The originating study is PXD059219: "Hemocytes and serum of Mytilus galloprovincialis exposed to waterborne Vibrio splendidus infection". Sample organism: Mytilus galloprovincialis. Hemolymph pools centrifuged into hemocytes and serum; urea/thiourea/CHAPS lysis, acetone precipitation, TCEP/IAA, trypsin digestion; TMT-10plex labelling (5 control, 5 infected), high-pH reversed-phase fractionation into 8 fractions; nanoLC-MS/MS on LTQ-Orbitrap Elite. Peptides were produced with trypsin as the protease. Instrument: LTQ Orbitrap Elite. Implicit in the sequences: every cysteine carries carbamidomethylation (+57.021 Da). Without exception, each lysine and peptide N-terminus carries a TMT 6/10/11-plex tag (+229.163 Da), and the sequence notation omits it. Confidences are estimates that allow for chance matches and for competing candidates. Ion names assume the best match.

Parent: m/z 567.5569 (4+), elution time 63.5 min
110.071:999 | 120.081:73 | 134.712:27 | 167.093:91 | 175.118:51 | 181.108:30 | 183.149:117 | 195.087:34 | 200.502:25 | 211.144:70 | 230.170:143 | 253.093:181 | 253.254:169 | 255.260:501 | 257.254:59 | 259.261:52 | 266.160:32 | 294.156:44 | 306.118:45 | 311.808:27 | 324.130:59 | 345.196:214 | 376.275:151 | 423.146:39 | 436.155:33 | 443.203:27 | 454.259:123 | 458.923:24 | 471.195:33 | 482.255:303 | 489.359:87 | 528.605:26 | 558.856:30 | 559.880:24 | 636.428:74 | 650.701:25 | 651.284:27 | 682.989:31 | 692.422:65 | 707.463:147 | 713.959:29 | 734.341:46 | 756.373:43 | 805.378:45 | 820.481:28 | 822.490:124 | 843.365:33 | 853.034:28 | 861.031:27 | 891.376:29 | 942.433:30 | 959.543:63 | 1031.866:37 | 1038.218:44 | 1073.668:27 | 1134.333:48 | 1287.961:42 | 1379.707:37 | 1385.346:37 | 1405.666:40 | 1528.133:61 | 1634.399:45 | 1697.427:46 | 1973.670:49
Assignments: 110.071 (Imm-H) | 482.255 (b2+) | 345.196 (b1+) | 253.093 (internal-HD) | 376.275 (y1+) | 707.463 (y4+) | 230.170 (cleaved tag) | 822.490 (y5+) | 454.259 (a2+) | 183.149 (internal-PI-CO) | 167.093 (internal-GH-CO) | 489.359 (y2+) | 636.428 (y3+) | 120.081 (Imm-F) | 211.144 (internal-PI) | 959.543 (y6+) | 324.130 (internal-HDA) | 734.341 (b4+) | 805.378 (b5+) | 294.156 (internal-VGH) | 195.087 (internal-GH) | 471.195 (internal-HDAF)
Best match: DHHDAPIVGHHDAFLK (0.99)
Explained intensity: 60%
Bond coverage: 10 of 15
Precursor neutral mass: 2266.198 Da
Specificity: one end was not made by the enzyme